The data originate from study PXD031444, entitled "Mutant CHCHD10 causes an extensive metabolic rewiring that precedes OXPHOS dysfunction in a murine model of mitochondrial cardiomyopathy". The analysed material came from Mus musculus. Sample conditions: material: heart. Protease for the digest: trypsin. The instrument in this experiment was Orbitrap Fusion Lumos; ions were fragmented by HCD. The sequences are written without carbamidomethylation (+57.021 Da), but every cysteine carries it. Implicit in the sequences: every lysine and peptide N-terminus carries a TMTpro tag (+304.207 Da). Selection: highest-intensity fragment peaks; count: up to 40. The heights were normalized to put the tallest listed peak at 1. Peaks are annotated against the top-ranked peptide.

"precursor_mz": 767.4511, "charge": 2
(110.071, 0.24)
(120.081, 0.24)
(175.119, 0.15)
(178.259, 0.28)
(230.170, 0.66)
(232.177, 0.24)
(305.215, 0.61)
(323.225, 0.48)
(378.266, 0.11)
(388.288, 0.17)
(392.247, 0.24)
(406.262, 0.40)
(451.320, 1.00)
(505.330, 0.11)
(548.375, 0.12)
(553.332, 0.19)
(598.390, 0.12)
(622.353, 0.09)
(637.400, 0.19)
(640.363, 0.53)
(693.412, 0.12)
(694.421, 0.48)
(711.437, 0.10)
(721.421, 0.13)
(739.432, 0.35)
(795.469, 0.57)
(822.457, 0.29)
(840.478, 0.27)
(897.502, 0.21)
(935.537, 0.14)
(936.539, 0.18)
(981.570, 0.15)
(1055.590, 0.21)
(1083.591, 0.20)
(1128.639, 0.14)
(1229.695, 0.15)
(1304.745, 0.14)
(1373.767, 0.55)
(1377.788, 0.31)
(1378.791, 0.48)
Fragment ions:
* 451.320 = y1 +K
* 637.400 = y2 +W
* 694.421 = y3 +G
* 795.469 = y4 +T
* 981.570 = y6 +SV
* 1128.639 = y7 +F
* 406.262 = b1 +T
* 553.332 = b2 +F
* 640.363 = b3 +S
* 739.432 = b4 +V
* 840.478 = b5 +T
* 897.502 = b6 +G
* 622.353 = b3-H2O
* 721.421 = b4-H2O
* 378.266 = a1
* 711.437 = a4
* 120.081 = imm(F)
* 305.215 = tag ion
Top candidate: TFSVTGWK (very strong)
Theoretical neutral mass: 1532.8848 Da
Intensity explained: 51%
Bonds covered: 7 of 7
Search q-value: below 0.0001